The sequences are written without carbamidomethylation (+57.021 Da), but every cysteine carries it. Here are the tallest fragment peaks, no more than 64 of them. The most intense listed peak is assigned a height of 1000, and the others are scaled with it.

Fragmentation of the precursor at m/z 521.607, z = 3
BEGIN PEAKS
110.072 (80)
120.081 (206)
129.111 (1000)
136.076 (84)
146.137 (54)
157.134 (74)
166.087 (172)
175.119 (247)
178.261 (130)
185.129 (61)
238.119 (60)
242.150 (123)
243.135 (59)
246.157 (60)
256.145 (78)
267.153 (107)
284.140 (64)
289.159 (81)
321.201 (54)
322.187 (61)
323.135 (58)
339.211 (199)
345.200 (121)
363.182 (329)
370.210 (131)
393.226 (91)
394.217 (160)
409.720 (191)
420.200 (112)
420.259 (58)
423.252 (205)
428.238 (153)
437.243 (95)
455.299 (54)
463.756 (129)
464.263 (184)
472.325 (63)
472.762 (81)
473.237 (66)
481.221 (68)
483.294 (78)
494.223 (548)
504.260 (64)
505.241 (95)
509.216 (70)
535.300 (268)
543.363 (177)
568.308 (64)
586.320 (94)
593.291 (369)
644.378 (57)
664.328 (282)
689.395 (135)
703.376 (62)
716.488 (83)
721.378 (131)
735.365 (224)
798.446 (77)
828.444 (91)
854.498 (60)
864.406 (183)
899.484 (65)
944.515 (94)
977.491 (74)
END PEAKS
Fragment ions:
ion	m/z
y1 +R	175.12
y3 +GM	363.18
y4 +M	494.22
y5 +V	593.29
y6 +A	664.33
y7 +A	735.37
y8 +E	864.41
y9 +L	977.49
b2 +LA	185.13
b5 +SNS	473.24
b6 +L	586.32
b8 +LE	828.44
b9 +A	899.48
b6-18	568.31
a2	157.13
AAV internal	242.15
Possible peptides: {"LASNSLLEAAVMGMR": "99%"}
Modified residues: none; Chemical formula: C65H115N19O21S2; Intensity explained: 33%; Backbone bonds with an ion: 10 of 14; Protein match: L-aspartate oxidase (nadB, Q2JZX2); Protein's organism: Rhizobium etli; Order taken from the database: L1-A2, S3-S5, G13-M14

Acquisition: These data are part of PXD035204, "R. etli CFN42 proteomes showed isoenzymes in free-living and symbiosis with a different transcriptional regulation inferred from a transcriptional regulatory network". Source organism: Rhizobium etli CFN 42. Sample conditions: strain: CFN42; material: free-living cells; setting: free-living culture; time: 6 h growth; medium: minimal medium with ammonium chloride and succinate. enzyme=trypsin. Instrument: LTQ; fragmentation: HCD.